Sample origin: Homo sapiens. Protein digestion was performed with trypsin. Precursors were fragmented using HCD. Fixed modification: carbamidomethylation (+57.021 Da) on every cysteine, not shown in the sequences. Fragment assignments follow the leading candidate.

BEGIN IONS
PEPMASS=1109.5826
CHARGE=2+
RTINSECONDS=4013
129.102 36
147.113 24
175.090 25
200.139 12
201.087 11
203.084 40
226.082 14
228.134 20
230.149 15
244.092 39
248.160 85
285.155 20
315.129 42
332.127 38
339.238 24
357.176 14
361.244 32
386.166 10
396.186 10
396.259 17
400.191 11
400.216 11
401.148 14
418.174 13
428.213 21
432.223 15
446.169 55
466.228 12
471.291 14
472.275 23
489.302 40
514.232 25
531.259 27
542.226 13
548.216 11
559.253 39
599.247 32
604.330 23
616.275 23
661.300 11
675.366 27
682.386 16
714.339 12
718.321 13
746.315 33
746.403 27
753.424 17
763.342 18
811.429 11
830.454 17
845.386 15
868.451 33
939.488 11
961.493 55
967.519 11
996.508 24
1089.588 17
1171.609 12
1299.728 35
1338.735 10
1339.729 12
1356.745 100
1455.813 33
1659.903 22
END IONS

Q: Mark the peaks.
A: y1-H2O = 129.102 | y1 = 147.113 | a2 = 175.090 | internal NL-CO = 200.139 | internal AE = 201.087 | b2 = 203.084 | internal EN-H2O = 226.082 | internal NL = 228.134 | y2-H2O = 230.149 | internal EN = 244.092 | y2 = 248.160 | internal NLG = 285.155 | internal AEN = 315.129 | b3 = 332.127 | internal PLK = 339.238 | internal ENL = 357.176 | y3 = 361.244 | internal QAAD = 386.166 | internal GPLK = 396.259 | a4 = 418.174 | internal AENL = 428.213 | internal NLGF = 432.223 | b4 = 446.169 | y4-H2O = 471.291 | y4-NH3 = 472.275 | y4 = 489.302 | a5 = 531.259 | b5-NH3 = 542.226 | b5 = 559.253 | b6-NH3 = 599.247 | y5 = 604.330 | b6 = 616.275 | y6 = 675.366 | b7-NH3 = 746.315 | y7 = 746.403 | b7 = 763.342 | y16++ = 830.454 | b8-NH3 = 845.386 | y9 = 961.493 | y10 = 1089.588 | y12 = 1299.728 | y13-H2O = 1338.735 | y13-NH3 = 1339.729 | y13 = 1356.745 | y14 = 1455.813 | y16 = 1659.903

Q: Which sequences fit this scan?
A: MAENLGFVGPLKSQAADQITK
Confidence: very high
Other contenders: none

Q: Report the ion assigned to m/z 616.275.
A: Ion b6 is the peak at m/z 616.275: the first 6 residues (MAENLG), charge 1+.